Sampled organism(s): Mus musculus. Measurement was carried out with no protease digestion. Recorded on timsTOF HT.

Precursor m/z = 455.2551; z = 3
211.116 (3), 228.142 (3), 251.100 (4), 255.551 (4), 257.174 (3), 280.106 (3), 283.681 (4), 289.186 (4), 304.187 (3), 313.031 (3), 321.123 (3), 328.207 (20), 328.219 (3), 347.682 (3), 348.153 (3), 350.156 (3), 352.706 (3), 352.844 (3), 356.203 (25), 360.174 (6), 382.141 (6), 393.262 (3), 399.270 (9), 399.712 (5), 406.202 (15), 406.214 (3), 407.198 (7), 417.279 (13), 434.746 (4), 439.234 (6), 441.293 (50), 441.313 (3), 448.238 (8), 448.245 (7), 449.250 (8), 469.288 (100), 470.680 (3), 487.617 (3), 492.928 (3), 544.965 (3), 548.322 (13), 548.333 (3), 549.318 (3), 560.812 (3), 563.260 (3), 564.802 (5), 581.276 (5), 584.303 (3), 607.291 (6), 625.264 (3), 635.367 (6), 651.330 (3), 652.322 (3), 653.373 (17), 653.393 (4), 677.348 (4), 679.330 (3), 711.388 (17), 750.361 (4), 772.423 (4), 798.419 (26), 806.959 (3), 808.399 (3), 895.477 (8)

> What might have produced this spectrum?
  ARGAIPSYMKAAK, near certain, 99%

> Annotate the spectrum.
b2-NH3	211.116
b2	228.142
a3	257.174
y3	289.186
a4	328.207
y6-NH3^2	347.682
int(PSY)	348.153
b4	356.203
int(SYM)	382.141
y4-H2O	399.270
y7^2	399.712
y4	417.279
y8-H2O^2	439.234
a5	441.293
y8^2	448.238
parent-H2O^3	449.250
b5	469.288
y5	548.322
b6-H2O	548.333
b6-NH3	549.318
b11-H2O^2	564.802
int(PSYMK)	607.291
b7-H2O	635.367
b7	653.373
y6	711.388
y7	798.419
y8	895.477